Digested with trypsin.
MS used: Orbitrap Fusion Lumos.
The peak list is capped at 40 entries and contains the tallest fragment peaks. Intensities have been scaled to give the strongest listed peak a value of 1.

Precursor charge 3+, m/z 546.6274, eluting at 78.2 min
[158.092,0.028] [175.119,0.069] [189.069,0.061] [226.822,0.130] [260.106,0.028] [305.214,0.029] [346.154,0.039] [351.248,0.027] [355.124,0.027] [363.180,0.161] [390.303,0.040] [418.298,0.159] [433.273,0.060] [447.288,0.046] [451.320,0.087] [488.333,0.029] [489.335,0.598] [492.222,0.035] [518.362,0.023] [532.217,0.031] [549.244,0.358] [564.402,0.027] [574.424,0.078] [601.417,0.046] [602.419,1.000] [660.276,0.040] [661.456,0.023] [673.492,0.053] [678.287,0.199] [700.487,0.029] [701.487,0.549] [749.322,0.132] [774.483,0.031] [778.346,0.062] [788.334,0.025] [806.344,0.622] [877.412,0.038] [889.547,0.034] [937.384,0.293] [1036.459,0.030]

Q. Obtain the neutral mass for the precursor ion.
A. 1636.860 Da, obtained as 3 × (m/z − 1.00728).

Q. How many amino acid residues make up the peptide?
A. Its length is 13 residues.

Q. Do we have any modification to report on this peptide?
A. Yes. Modification list: a TMTpro tag on the N-terminus.

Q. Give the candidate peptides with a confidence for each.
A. [TMTpro]-LALVMGAEGEGMR
Est. probability: 99%

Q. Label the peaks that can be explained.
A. 602.419: b3; 806.344: y8; 489.335: b2; 701.487: b4; 549.244: y5; 937.384: y9; 678.287: y6; 363.180: y3; 418.298: b1; 749.322: y7; 574.424: a3; 175.119: y1; 189.069: int(MG); 673.492: a4; 390.303: a1; 660.276: y6-H2O; 346.154: y3-NH3; 492.222: y4; 889.547: b6; 532.217: y5-NH3; 1036.459: y10; 305.214: cleaved tag; 158.092: y1-NH3; 260.106: int(MGA); 788.334: y8-H2O

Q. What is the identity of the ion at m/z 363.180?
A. The identity of the m/z 363.180 peak is y3: the last 3 residues (GMR), charge 1+.

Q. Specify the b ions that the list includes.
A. b1, b2, b3, b4 and b6.

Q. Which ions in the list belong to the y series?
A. y1, y3, y4, y5, y6, y7, y8, y9 and y10.